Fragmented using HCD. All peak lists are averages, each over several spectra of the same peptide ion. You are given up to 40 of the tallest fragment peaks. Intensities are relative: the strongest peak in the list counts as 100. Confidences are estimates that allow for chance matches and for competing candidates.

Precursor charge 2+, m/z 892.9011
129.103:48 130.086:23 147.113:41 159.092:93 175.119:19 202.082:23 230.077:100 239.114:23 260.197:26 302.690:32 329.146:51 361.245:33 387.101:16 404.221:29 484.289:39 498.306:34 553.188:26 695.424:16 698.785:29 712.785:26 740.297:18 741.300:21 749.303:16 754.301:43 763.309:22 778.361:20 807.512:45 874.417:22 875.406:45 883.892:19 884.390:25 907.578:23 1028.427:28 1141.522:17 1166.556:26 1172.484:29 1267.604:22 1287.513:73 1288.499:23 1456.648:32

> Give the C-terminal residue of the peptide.
Lysine, written K.

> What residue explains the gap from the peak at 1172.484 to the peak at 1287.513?
Taking the difference yields 115.029, in agreement with aspartate (D), residue mass 115.027.

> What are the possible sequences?
NDVSDLIDYDDHTLK with a sodium ion in place of a proton (+21.982 Da); the site is not settled - 99%

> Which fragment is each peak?
y1-18 129.103; y1-17 130.086; y1 147.113; a2 202.082; b2 230.077; internal-HT 239.114; y2 260.197; b3 329.146; y3 361.245; y4 498.306; b12^2+ 712.785; b13-18^2+ 754.301; b13^2+ 763.309; y13^2+ 778.361; parent-18^2+ 883.892; parent-17^2+ 884.390; y8 1028.427; y9 1141.522; b10 1172.484; b11 1287.513; b11 13C 1288.499; y12 1456.648

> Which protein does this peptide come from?
Vitamin B12 transporter BtuB (btuB, P06129), residues 458 to 472.

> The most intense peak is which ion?
m/z 230.077 is assigned as b2, that is, the first 2 residues (ND), charge 1+.

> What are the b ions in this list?
b2, b3, b10, b11, b12 and b13.

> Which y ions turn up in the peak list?
y1, y2, y3, y4, y8, y9, y12 and y13.